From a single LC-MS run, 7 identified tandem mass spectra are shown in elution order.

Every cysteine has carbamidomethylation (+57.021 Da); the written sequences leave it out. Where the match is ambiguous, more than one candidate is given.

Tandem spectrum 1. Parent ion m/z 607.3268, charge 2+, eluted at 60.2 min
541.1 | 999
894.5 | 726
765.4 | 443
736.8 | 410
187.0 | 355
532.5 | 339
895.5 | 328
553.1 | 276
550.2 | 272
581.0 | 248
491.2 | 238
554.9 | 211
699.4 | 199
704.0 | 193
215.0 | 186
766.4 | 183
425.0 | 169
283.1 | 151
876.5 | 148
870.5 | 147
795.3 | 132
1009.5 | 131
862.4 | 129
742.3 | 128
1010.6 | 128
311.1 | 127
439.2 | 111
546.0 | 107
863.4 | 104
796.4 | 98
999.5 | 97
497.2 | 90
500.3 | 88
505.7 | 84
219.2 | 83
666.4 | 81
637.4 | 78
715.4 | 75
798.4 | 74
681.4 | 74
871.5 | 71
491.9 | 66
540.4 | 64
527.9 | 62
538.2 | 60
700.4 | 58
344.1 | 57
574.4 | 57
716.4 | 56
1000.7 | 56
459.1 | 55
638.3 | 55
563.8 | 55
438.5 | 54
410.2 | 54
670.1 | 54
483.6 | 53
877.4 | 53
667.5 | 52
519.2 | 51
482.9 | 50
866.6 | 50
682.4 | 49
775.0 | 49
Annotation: 187.0 = a2, 491.2 = y8-H2O++, 554.9 = b9++, 699.4 = b6, 215.0 = b2, 870.5 = y7, 1009.5 = b8, 862.4 = b7, 742.3 = y6, 999.5 = y8, 497.2 = y4-H2O, 500.3 = y8++, 681.4 = b6-H2O, 871.5 = y7 isotope, 700.4 = b6 isotope, 344.1 = b3
Candidate peptides:
#1 DVEKKVYFVS, near certain
Modifications: none
Explained intensity: 24%

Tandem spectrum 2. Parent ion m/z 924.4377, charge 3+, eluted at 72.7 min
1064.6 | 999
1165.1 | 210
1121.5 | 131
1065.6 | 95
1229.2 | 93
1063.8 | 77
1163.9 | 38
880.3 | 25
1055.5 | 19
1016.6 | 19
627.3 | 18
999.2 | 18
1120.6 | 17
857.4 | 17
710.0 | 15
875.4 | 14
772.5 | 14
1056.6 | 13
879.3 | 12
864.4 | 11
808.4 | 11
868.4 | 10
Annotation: 1063.8 = y18++, 1163.9 = y20++, 880.3 = y23-H2O+++
Candidate peptides:
#1 DSLESLPSSVTISEETCKPRGCRY, very likely
Modifications: only the fixed ones
Explained intensity: 7%

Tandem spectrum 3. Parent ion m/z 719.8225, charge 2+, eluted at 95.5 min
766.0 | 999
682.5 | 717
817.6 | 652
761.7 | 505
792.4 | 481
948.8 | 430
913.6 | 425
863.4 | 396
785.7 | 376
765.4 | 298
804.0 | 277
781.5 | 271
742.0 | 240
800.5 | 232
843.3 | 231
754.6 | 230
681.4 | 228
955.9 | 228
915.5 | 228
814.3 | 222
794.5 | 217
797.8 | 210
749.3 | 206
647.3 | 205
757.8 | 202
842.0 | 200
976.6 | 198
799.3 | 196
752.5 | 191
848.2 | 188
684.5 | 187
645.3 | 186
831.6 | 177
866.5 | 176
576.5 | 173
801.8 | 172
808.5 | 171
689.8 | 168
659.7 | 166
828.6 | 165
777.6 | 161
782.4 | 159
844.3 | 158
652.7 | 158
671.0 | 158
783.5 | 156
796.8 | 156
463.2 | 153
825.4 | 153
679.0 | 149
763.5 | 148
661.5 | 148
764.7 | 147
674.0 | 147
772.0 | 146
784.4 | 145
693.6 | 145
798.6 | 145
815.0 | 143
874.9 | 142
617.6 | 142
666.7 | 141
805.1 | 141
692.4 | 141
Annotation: 682.5 = b13++, 792.4 = y8, 863.4 = y9, 647.3 = b6, 976.6 = y10, 645.3 = y7, 576.5 = b5, 463.2 = b4
Candidate peptides:
#1 DEFALAFHGGGNFG, very likely
Modifications: none
Explained intensity: 17%

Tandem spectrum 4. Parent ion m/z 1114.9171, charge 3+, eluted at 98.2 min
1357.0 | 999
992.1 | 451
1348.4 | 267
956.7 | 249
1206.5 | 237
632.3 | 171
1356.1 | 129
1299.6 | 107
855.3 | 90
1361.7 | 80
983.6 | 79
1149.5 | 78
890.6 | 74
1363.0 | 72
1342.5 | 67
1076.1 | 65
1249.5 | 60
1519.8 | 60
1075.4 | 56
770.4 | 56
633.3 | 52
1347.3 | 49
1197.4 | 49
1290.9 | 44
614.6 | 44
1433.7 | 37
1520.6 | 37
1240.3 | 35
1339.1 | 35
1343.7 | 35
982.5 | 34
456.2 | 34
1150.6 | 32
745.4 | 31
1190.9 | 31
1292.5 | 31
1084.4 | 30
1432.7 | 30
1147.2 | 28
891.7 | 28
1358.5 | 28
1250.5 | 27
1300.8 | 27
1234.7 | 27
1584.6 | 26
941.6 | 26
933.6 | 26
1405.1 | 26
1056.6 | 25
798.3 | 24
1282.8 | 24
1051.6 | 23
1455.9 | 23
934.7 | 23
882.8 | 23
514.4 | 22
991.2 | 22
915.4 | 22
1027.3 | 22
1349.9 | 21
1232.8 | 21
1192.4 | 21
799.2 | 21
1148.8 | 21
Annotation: 632.3 = y7, 1356.1 = b25++, 1299.6 = b24++, 855.3 = b15++, 1361.7 = y14, 890.6 = b16++, 770.4 = b6, 633.3 = y7 isotope, 745.4 = y8, 1432.7 = y15, 933.6 = y10, 1051.6 = b9-NH3, 514.4 = b4
Candidate peptides:
#1 DELRQKGLQKNGEVLAMAPAFISTLPTGAETG, very likely
Modifications: none
Explained intensity: 19%

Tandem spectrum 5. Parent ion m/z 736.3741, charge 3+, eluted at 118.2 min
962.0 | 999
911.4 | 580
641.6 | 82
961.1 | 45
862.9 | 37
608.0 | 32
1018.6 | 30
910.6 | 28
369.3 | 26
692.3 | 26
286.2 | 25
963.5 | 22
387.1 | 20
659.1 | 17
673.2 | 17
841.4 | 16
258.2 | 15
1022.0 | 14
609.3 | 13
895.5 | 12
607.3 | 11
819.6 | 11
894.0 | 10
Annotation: 962.0 = y16++, 911.4 = y15++, 641.6 = y16+++, 862.9 = y14++, 608.0 = y15+++, 369.3 = b4-H2O, 286.2 = b3, 387.1 = b4
Candidate peptides:
#1 DGITPYMIFFKDGLVSEKF, very likely
Modifications: none
Explained intensity: 86%

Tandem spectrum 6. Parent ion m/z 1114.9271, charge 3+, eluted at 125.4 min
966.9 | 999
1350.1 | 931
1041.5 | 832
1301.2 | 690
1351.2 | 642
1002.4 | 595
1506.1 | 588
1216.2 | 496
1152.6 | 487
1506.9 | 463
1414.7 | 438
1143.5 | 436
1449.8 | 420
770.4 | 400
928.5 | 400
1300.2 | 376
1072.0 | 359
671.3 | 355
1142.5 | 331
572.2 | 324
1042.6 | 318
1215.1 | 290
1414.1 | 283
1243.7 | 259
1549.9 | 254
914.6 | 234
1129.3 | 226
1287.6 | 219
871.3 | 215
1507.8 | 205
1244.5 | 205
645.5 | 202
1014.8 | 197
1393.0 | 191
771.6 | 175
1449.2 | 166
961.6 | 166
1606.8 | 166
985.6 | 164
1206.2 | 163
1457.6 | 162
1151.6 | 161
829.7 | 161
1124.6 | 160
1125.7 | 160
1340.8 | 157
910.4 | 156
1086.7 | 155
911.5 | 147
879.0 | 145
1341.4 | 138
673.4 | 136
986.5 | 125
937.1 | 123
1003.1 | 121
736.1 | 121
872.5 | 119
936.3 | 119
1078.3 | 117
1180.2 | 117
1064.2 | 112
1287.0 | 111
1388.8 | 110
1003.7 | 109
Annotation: 966.9 = b29+++, 1350.1 = b27++, 1041.5 = b10, 1002.4 = y20++, 1506.1 = b30++, 770.4 = b7, 928.5 = b9, 1300.2 = b26++, 671.3 = b6, 1142.5 = b11, 572.2 = b5, 1042.6 = b10 isotope, 1215.1 = b24++, 1414.1 = b28++, 1243.7 = b25++, 914.6 = y9 or b18++, 1129.3 = b22++, 1287.6 = y26++, 871.3 = b8, 645.5 = y6, 771.6 = b7 isotope, 1449.2 = b29++, 1606.8 = b32++, 985.6 = y10, 1206.2 = b24-H2O++, 1151.6 = y23++, 829.7 = b25+++, 1124.6 = b11-H2O, 1340.8 = b13 or b27-H2O++, 910.4 = b9-H2O, 1086.7 = y11, 986.5 = y10 isotope, 872.5 = b8 isotope
Candidate peptides:
#1 DGHYVVVTGITPTPFGEGKSTLTAGLVQALSNL, near certain
Modifications: none
Explained intensity: 57%

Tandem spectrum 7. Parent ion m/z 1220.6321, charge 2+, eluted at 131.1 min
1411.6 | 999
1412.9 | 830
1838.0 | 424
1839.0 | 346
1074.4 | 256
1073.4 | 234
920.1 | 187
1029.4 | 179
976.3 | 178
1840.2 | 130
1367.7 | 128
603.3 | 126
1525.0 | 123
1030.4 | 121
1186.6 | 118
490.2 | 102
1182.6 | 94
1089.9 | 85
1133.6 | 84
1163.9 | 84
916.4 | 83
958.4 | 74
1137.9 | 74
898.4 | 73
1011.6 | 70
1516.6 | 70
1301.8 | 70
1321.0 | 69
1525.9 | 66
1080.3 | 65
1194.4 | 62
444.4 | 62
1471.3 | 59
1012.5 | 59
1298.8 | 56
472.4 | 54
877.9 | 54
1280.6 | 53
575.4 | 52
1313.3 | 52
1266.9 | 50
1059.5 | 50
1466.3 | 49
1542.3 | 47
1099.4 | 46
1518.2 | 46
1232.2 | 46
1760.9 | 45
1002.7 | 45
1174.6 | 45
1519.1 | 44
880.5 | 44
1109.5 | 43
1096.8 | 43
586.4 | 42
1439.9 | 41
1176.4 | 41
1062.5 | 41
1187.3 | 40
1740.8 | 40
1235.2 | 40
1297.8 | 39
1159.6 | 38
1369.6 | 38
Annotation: 1411.6 = y12, 1838.0 = y16, 1839.0 = y16 isotope, 1073.4 = y9, 1029.4 = b10, 976.3 = y17++, 1367.7 = b13, 603.3 = b6, 1525.0 = y13, 1030.4 = b10 isotope, 1186.6 = y10, 490.2 = b5, 916.4 = b9, 958.4 = y8-H2O, 898.4 = b9-H2O, 1011.6 = b10-H2O, 1525.9 = y13 isotope, 472.4 = b5-H2O, 575.4 = a6, 1740.8 = y15
Candidate peptides:
#1 DGGLFIPSEIPQLPSGWIEAWK, very likely
Modifications: none
Explained intensity: 50%

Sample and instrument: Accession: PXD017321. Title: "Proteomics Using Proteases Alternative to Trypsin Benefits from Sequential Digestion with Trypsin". This one is from Schizosaccharomyces pombe OY26. Experimental condition: strain: oy26; material: whole cell lysate; extract: in-gel digest with AspN. Proteins were subjected to digestion with Asp-N. MS/MS on LTQ Orbitrap Elite, fragmentation by CID. Fragment m/z values are accurate only to about 0.5.